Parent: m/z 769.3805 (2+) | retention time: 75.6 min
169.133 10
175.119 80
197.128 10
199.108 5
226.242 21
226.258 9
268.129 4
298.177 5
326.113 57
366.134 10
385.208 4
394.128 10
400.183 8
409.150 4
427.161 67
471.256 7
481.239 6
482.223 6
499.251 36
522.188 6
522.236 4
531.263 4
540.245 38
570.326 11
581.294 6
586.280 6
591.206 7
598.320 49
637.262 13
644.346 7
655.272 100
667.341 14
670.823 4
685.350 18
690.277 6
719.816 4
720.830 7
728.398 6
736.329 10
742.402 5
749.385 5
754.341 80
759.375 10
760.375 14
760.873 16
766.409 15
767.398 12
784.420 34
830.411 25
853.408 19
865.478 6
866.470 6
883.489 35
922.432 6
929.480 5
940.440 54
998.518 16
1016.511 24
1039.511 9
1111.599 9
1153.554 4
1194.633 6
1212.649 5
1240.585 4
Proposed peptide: VPTSNVSVVDLTC(+47.98)R - tentative; alternatively PVTSNVSVVDLTC(+47.98)R - tentative
The order of two neighbouring residues is in doubt.
Precursor neutral mass: 1536.746 Da
Explained peaks, taking the likeliest candidate:
- 175.119: y1
- 326.113: y2
- 427.161: y3
- 540.245: y4
- 655.272: y5
- 754.341: y6
- 853.408: y7
- 940.440: y8
- 1039.511: y9
- 1153.554: y10
- 1240.585: y11
- 197.128: b2
- 298.177: b3
- 385.208: b4
- 499.251: b5
- 598.320: b6
- 685.350: b7
- 784.420: b8
- 883.489: b9
- 998.518: b10
- 1111.599: b11
- 1212.649: b12
- 409.150: y3-H2O
- 522.236: y4-H2O
- 637.262: y5-H2O
- 736.329: y6-H2O
- 922.432: y8-H2O
- 481.239: b5-H2O
- 482.223: b5-NH3
- 581.294: b6-NH3
- 667.341: b7-H2O
- 766.409: b8-H2O
- 767.398: b8-NH3
- 865.478: b9-H2O
- 866.470: b9-NH3
- 1194.633: b12-H2O
- 169.133: a2
- 471.256: a5
- 570.326: a6
- 760.375: p-H2O(2+)
- 760.873: p-NH3(2+)
- 199.108: PT internal
- 366.134: LTC(+47.98) internal
- 400.183: PTSN internal
- 586.280: PTSNVS internal

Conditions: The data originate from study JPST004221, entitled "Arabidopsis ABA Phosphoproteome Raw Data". Source species: Arabidopsis thaliana. Sample conditions: strain: Col-0; genotype: wild type; material: root; treatment: abscisic acid (ABA); dose: 50 µM; time: 0 min; extract: phosphopeptide enrichment (HAMMOC). Proteins were proteolysed with trypsin. Instrument: Q Exactive; fragmentation: HCD.